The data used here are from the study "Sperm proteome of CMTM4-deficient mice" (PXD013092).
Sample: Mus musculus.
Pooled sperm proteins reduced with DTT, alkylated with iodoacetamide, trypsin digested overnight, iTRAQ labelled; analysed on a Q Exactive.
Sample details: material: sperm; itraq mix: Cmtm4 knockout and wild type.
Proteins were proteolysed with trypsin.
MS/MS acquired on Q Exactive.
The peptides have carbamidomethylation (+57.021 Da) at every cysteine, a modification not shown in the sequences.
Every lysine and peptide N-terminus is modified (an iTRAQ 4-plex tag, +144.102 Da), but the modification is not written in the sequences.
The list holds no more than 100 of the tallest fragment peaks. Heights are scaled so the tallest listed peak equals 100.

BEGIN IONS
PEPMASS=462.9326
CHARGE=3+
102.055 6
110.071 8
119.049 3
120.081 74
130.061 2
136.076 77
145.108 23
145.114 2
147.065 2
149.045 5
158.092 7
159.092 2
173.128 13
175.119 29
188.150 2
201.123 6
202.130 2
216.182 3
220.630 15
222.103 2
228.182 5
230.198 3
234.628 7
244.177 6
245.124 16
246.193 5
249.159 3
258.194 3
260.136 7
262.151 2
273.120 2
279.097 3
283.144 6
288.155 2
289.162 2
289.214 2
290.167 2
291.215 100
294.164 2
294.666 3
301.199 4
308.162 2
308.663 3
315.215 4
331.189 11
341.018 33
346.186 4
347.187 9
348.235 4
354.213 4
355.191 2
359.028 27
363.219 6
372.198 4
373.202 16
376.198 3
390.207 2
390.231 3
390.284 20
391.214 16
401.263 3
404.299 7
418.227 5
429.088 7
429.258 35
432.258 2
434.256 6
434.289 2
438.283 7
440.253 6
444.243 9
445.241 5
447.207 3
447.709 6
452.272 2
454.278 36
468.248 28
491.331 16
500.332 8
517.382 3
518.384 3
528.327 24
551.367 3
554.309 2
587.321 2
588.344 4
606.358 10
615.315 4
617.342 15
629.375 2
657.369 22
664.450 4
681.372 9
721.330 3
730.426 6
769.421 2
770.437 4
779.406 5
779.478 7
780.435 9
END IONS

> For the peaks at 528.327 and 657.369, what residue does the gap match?
The two peaks differ by 129.042; this matches glutamate (E), residue mass 129.043.

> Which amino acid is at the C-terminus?
Residue: lysine (K).

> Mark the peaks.
102.055 -> immonium E, 136.076 -> immonium Y, 145.108 -> tag ion, 216.182 -> a(1), 244.177 -> b(1), 291.215 -> y(1), 315.215 -> b(2), 401.263 -> a(3), 429.258 -> b(3), 454.278 -> y(2), 500.332 -> a(4), 528.327 -> b(4), 617.342 -> y(3), 629.375 -> a(5), 657.369 -> b(5), 730.426 -> y(4)

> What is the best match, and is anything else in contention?
VANVELYYK [99%]

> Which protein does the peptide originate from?
Clathrin heavy chain 1 (Cltc, Q68FD5), residues 1398 to 1406 (not unique: other genes encoding it, 1).

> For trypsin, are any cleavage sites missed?
None present.